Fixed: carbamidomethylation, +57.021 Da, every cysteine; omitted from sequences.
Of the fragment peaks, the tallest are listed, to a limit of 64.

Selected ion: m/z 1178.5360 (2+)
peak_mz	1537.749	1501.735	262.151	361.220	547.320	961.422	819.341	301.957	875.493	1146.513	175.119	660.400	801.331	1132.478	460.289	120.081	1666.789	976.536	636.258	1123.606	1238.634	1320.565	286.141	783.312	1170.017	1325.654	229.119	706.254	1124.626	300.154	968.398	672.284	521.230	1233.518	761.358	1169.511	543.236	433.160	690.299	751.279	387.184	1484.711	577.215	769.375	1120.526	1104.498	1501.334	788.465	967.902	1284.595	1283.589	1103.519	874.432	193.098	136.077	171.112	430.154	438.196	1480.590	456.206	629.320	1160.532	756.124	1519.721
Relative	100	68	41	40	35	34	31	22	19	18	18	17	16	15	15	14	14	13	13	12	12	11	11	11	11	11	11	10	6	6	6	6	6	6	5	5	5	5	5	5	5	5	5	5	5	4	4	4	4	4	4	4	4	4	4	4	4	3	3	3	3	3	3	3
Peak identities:
175.119,y1
262.151,y2
361.220,y3
460.289,y4
547.320,y5
660.400,y6
788.465,y7
875.493,y8
976.536,y9
1123.606,y10
1238.634,y11
1325.654,y12
1537.749,y14
769.375,y14^2
1666.789,y15
229.119,b2
300.154,b3
387.184,b4
690.299,b7
819.341,b8
1519.721,y14-H2O
456.206,b5-H2O
543.236,b6-H2O
672.284,b7-H2O
801.331,b8-H2O
1170.017,precursor-NH3^2
433.160,internal-SSEE
120.081,imm. F
First choice: LDASSSEEPDSDFTSQLSVVSR (0.90)
Chemical formula: C97H154N26O42 | Theoretical neutral mass: 2355.0714 Da | Matched intensity: 59%

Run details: The sample originates from Arabidopsis thaliana. Sample conditions: strain: Columbia-0; genotype: wild type. Proteins were digested with trypsin. MS instrument: Q Exactive HF | fragmentation: HCD.